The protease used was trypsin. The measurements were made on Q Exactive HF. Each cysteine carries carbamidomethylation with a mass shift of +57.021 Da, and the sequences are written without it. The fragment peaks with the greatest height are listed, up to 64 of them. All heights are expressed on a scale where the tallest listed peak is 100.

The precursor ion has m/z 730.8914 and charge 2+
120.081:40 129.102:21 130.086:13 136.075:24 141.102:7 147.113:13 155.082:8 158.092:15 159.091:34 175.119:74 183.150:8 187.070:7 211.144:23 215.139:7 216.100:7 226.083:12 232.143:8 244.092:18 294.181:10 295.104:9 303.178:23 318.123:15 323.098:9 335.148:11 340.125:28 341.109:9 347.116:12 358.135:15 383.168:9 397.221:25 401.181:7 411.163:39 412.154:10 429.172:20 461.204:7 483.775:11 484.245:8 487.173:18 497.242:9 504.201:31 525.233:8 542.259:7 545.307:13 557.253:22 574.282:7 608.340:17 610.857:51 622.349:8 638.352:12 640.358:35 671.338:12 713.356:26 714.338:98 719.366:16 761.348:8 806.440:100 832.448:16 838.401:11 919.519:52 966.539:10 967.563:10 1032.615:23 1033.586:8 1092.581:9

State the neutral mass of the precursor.
Multiplying (m/z − 1.00728) by 2 gives a neutral mass of 1459.768 Da.

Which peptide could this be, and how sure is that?
ENNAILPTGGSIFK, 99%

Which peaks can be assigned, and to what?
immonium F (120.081), y1-18 (129.102), y1-17 (130.086), y1 (147.113), a2 (216.100), b2-18 (226.083), b2 (244.092), y2 (294.181), b3-18 (340.125), b3-17 (341.109), b3 (358.135), a4 (401.181), b4-18 (411.163), b4 (429.172), b5-17 (525.233), b5 (542.259), y6 (608.340), y8 (806.440), y9 (919.519), y10 (1032.615)

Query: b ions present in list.
b2, b3, b4 and b5.

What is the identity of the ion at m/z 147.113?
m/z 147.113 is y1: the last residue (K), charge 1+.

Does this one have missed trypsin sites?
Zero.

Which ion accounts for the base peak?
That's y8 at m/z 806.440, in other words the last 8 residues (PTGGSIFK), charge 1+.